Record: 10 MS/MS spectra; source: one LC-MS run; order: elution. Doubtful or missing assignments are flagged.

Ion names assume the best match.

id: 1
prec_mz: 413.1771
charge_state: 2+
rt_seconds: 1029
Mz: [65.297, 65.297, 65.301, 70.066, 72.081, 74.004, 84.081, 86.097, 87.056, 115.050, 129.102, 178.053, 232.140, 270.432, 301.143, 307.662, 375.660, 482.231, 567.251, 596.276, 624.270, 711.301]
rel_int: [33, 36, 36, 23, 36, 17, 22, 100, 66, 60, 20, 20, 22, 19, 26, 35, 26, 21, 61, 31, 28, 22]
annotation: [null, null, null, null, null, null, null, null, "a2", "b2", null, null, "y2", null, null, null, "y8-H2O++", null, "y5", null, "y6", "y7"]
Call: GGSGGS(fo)YGR
Chance of being right: 0.70
Alternatives: GGS(fo)GGSYGR (confidence 0.10)
Positional isomers that this scan does not fully resolve.

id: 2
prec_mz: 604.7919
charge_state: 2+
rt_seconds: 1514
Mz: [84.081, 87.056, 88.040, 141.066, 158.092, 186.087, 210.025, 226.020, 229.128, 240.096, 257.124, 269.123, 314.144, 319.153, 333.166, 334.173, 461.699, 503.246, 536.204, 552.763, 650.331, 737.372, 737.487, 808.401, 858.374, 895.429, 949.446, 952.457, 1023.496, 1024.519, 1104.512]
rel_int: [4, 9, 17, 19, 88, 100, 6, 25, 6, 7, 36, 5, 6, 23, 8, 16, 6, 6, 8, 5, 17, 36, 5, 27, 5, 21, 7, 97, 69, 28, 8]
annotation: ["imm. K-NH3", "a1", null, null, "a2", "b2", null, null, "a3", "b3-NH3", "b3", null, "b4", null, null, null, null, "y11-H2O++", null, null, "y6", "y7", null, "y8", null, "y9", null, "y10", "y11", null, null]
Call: NAAGSASSSTS(fo)LK
Chance of being right: 0.20
Alternatives: NAAGSASS(fo)STSLK (confidence 0.20); NAAGSASSS(fo)TSLK (confidence 0.20); NAAGSASSST(fo)SLK (confidence 0.20)
Positional isomers that this scan does not fully resolve.

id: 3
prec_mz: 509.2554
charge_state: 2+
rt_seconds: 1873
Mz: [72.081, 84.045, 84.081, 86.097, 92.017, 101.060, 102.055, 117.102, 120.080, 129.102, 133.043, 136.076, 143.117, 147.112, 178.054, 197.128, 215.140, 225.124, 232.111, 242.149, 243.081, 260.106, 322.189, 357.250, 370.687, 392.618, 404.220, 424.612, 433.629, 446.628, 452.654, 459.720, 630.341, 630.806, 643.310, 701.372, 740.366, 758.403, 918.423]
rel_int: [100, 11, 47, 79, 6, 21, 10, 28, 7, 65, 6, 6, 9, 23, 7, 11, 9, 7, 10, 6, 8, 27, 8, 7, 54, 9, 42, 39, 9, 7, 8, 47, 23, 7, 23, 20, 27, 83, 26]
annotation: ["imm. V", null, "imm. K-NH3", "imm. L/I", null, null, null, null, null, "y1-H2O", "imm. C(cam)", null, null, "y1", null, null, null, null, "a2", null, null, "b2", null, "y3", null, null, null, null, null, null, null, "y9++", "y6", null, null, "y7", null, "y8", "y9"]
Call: VC(cam)GAS(fo)ASPLK
Chance of being right: 0.45
Alternatives: VC(cam)GASAS(fo)PLK (confidence 0.45)
Positional isomers that this scan does not fully resolve.

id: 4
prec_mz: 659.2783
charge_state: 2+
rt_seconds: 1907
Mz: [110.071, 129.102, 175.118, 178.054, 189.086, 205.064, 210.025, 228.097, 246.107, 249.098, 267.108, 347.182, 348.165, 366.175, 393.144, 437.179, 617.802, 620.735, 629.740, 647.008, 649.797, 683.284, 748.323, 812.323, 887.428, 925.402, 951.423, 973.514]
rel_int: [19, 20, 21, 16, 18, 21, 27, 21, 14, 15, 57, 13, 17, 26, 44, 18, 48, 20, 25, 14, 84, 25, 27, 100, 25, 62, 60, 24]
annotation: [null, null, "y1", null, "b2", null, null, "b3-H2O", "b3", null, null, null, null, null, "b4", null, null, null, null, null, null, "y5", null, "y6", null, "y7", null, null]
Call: STGM(ox)IEMVM(diox)DR
Chance of being right: 0.50
Alternatives: STGM(ox)IEM(diox)VMDR (confidence 0.40)
Positional isomers that this scan does not fully resolve.

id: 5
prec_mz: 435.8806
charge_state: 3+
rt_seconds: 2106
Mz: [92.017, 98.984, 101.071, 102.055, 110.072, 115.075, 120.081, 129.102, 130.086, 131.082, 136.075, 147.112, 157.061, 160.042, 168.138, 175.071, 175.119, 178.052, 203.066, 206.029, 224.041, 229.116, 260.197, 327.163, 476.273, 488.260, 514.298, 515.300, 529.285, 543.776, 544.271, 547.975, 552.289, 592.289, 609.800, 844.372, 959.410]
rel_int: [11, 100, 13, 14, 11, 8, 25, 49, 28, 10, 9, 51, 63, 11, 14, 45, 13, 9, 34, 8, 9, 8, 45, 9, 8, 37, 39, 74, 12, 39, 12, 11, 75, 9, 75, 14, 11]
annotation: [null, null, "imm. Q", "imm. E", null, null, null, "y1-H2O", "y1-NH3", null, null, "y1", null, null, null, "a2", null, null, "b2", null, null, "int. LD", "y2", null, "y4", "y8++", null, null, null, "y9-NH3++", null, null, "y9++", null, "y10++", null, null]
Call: SDQS(fo)RLDSELK
Chance of being right: 0.75
Alternatives: SDQSRLDS(fo)ELK (confidence 0.10)
Positional isomers that this scan does not fully resolve.

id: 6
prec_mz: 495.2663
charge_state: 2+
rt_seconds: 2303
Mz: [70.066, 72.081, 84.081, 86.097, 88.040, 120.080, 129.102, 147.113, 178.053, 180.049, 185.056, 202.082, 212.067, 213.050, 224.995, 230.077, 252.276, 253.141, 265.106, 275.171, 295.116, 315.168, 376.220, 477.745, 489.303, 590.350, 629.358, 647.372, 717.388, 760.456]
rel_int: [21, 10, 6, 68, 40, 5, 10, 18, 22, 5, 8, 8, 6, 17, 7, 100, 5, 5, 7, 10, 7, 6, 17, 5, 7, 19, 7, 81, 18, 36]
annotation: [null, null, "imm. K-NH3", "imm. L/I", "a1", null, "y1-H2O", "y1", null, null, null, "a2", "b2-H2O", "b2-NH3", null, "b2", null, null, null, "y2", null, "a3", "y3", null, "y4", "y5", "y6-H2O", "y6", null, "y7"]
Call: DNLGTLTQK
Chance of being right: 0.99

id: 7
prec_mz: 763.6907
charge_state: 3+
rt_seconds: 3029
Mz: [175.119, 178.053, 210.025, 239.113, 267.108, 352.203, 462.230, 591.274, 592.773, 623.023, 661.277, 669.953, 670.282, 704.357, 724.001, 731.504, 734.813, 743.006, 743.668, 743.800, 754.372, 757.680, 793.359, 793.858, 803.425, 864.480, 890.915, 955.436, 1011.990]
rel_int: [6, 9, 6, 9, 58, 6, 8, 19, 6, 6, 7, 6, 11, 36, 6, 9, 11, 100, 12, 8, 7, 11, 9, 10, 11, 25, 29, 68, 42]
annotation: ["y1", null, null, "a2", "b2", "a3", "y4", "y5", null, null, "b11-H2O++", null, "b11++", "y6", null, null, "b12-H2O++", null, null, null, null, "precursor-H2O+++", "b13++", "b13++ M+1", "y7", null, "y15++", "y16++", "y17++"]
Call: T(fo)HIEQRPDC(cam)SSFVIESAER
Chance of being right: 0.65
Alternatives: (fo)-THIEQRPDC(cam)SSFVIESAER (confidence 0.20)
Positional isomers that this scan does not fully resolve.

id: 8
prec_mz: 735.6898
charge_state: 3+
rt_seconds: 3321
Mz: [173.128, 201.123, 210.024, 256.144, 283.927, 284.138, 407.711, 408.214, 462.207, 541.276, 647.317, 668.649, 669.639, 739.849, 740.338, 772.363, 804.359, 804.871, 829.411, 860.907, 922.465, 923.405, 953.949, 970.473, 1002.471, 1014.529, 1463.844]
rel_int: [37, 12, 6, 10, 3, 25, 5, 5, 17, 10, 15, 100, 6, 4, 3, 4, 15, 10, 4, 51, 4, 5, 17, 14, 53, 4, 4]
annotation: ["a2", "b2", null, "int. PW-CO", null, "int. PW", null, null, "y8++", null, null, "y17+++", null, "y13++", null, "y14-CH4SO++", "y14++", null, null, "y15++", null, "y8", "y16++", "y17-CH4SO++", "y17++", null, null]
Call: TVPWLENRVGEPSM(ox)SAMQR as its M+1 isotope
Chance of being right: 0.45
Alternatives: TVPWLENRVGEPSMSAM(ox)QR as its M+1 isotope (confidence 0.40)
Positional isomers that this scan does not fully resolve.

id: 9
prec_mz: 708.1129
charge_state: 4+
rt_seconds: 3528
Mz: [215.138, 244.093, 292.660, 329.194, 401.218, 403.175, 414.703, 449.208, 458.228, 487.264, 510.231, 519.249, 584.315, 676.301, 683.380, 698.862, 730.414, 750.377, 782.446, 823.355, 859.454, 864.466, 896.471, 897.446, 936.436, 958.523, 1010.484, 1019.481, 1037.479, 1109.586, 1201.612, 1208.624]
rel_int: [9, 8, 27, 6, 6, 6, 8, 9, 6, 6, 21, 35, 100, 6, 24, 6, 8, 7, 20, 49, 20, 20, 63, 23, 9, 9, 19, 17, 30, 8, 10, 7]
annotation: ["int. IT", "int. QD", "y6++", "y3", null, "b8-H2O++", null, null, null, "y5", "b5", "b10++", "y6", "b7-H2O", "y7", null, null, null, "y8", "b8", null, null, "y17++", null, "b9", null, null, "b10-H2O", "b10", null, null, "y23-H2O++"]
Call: HGLSDPSEITPPIQAQDM(ox)IVVPSAPGR as its M+1 isotope
Chance of being right: 0.80

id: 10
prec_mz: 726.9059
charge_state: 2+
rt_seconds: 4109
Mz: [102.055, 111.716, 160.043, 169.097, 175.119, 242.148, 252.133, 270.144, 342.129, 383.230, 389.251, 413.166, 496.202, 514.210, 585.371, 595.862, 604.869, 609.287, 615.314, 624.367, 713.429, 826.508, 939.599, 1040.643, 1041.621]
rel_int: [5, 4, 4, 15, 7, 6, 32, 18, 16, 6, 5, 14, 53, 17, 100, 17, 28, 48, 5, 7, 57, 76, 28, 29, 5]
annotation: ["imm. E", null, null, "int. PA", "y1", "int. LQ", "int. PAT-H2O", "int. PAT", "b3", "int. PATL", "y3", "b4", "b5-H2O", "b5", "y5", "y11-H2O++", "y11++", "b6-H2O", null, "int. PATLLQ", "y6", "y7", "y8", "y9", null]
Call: (fo)-SEPATLLQPVTIR
Chance of being right: 0.90

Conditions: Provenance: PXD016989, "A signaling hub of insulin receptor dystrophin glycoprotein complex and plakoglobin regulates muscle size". Source species: Mus musculus. The study asks how plakoglobin, the dystrophin glycoprotein complex and the insulin receptor form a signaling assembly that controls mouse skeletal muscle size. Plakoglobin-containing protein complexes from mouse muscle were purified by chromatography (gel filtration, anion exchange or 6His-plakoglobin pull-down), separated by SDS-PAGE and identified by mass spectrometry. The sample: extract: anion exchange (Resource Q) protein complex fraction, SDS-PAGE lane in-gel digest. Proteins were digested with trypsin. MS instrument: Q Exactive | fragmentation: HCD.